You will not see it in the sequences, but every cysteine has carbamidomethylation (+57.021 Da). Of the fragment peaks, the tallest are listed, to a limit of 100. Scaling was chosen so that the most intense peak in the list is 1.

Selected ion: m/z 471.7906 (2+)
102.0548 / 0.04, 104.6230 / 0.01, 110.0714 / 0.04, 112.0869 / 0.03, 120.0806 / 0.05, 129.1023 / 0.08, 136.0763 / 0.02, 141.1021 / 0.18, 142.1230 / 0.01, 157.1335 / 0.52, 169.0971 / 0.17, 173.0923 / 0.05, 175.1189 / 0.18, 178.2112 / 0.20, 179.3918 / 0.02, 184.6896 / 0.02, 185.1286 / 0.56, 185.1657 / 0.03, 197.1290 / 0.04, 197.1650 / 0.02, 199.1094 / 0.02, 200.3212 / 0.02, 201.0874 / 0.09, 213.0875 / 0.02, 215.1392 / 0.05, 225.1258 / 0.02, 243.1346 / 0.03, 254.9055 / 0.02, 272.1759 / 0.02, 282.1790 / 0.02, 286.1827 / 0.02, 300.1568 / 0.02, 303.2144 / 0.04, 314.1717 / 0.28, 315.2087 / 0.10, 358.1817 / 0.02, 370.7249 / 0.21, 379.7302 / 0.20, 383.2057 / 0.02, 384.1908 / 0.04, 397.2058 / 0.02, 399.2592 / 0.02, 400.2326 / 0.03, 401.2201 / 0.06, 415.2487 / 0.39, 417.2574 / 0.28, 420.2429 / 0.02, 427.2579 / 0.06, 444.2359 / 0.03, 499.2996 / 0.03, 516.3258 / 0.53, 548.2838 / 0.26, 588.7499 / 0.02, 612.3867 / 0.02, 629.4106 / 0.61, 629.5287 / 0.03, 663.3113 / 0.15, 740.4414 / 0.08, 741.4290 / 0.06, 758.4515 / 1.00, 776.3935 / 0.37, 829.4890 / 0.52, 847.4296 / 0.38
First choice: LAEIVKNR (likely) or LAEVIKNR (unlikely)
The order of two neighbouring residues is in doubt.
Neutral mass: 941.567 Da
Fragment matches under the best match: immonium E at 102.0548; immonium R-NH3 at 112.0869; a2+ at 157.1335; internal AE-CO at 173.0923; y1+ at 175.1189; b2+ at 185.1286; internal AE at 201.0874; internal EI-CO at 215.1392; internal EI-H2O at 225.1258; internal EI at 243.1346; b3+ at 314.1717; y5++ at 315.2087; y6-H2O++ at 370.7249; y6++ at 379.7302; a4+ at 399.2592; y3-NH3+ at 400.2326; y7++ at 415.2487; y3+ at 417.2574; b4+ at 427.2579; y4-NH3+ at 499.2996; y4+ at 516.3258; y5-NH3+ at 612.3867; y5+ at 629.4106; y6-H2O+ at 740.4414; y6-NH3+ at 741.4290; y6+ at 758.4515; y7+ at 829.4890

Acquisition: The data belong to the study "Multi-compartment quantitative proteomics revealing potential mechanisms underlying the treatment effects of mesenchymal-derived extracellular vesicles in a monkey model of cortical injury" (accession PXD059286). The sample was prepared from Macaca mulatta. Sample details: material: depleted plasma; health: cortical injury of primary motor cortex; time: 14 days after injury (before second infusion). Digestion: trypsin. Instrument: Orbitrap Fusion Lumos (fragmentation by HCD).